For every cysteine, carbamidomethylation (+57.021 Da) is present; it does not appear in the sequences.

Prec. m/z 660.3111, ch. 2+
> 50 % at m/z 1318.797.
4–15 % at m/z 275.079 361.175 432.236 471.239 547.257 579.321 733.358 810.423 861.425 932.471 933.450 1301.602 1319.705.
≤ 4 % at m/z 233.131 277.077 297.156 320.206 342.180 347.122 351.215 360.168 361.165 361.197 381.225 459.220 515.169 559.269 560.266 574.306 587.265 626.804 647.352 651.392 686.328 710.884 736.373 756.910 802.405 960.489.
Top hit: CGGLAGAVSDAWR - very strong
Modifications: only the fixed ones
Chemical formula: C55H86N18O18S
Theoretical neutral mass: 1318.6088 Da
Error: -0.9 ppm
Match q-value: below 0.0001
Protein match: DNA 3'-5' helicase (addA, A0A0H3CCR6)
Taxon: Caulobacter vibrioides
Stretches of unproven order: C1-G3, G6-A7, W12-R13
Fragment matches: 275.079 b3, 361.197 y2, 432.236 y3, 547.257 y4, 559.269 a7, 587.265 b7, 686.328 b8, 733.358 y6, 861.425 y8, 932.471 y9

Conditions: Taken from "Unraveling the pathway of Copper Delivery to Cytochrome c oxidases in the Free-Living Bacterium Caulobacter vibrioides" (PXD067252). The sample was sourced from Caulobacter vibrioides NA1000. Conditions of this sample: strain: NA1000; material: whole cells. Protease for the digest: trypsin. The instrument was timsTOF Pro.